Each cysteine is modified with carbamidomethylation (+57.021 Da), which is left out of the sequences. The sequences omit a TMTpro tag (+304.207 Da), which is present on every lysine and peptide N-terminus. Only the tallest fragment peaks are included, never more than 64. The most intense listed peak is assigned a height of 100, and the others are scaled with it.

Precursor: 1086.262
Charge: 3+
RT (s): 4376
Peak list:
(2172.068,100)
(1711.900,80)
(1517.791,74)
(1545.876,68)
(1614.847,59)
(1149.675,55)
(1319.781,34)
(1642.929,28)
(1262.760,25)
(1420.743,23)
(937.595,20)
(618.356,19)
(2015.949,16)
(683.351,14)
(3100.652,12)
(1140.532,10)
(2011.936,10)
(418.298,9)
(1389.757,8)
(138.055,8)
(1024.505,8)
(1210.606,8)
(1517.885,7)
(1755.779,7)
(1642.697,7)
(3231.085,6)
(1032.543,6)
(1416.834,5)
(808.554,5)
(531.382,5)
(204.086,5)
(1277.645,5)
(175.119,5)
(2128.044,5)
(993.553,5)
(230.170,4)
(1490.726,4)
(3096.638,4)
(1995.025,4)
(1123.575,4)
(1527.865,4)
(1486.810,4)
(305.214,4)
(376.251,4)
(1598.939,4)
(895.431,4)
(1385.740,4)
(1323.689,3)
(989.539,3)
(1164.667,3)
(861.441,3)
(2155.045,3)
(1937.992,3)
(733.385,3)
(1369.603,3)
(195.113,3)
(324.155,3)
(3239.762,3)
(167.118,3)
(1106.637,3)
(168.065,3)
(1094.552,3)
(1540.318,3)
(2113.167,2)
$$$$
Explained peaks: {"175.119": "y1", "618.356": "y6", "733.385": "y7", "861.441": "y8", "1024.505": "y9", "1123.575": "y10", "1210.606": "y11", "1323.689": "y12", "1420.743": "y13", "1517.791": "y14", "1614.847": "y15", "1711.900": "y16", "1937.992": "y18", "1995.025": "y19", "376.251": "b1", "808.554": "b2", "937.595": "b3", "1149.675": "b5", "1262.760": "b6", "1319.781": "b7", "1416.834": "b8", "1545.876": "b9", "1642.929": "b10", "1527.865": "b9-H2O", "1517.885": "a9", "167.118": "internal PP-CO", "195.113": "internal PP", "324.155": "internal PEP", "305.214": "cleaved tag"}
Top hit: AKEPDIGPEPPPPLSVYQN(+0.98)GTATIR (prob. 0.99)
Molecular formula: C134[13C]14H236N32[15N]4O45
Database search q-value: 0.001
Protein: Caskin-1 (Caskin1, Q8VHK2)
Position in protein: 1155-1179
Taxon: Rattus norvegicus
Residues the ladder does not order: P4-D5, G20-I24

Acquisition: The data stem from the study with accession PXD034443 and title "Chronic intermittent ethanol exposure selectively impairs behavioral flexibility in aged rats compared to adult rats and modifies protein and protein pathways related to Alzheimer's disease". The sample derives from Rattus norvegicus. Sample conditions: material: hippocampus; time: young adult (8 weeks old at start); tmt mix: ethanol gavage and water gavage rats; fraction: 22. Digestion was done with trypsin. Spectrometer: Q Exactive HF.